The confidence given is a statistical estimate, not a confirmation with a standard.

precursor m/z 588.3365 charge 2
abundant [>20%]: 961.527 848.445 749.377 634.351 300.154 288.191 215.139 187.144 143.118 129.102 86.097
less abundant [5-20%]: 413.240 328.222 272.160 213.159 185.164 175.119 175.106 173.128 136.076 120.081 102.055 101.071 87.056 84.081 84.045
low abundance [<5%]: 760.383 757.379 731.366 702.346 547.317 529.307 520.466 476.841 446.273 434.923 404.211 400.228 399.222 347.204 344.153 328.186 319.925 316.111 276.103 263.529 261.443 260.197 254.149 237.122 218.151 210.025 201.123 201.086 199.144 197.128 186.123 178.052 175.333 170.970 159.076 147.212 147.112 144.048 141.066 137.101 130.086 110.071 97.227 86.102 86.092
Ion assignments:
86.097,L/I immonium
173.128,int TV-CO
175.119,y1
185.164,int IV-CO
187.144,a2
197.128,b2-H2O
201.123,int TV
213.159,int IV
215.139,b2
254.149,int VTA-H2O
272.160,int VTA
328.186,int IVD
328.222,b3
347.204,y3
446.273,y4
529.307,y5-H2O
547.317,y5
634.351,y6
731.366,y7-H2O
749.377,y7
848.445,y8
961.527,y9
Potential peptides:
  TIIVDSTVTAR - 99%
Precursor error: +2.3 ppm | Stretches of unproven order: T1-I2, T9-A10

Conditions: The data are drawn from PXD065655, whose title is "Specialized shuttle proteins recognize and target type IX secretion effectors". Sample species: Flavobacterium johnsoniae. Sample conditions: strain: CJ1827 (streptomycin-resistant derivative of ATCC 17061); material: cell lysate; medium: Casitone Yeast Extract (CYE); extract: anti-GFP co-immunoprecipitation after DSSO cross-linking. The protease used was trypsin. Acquired on Q Exactive Plus. The software merged each recognised isotope cluster into one peak at charge 1.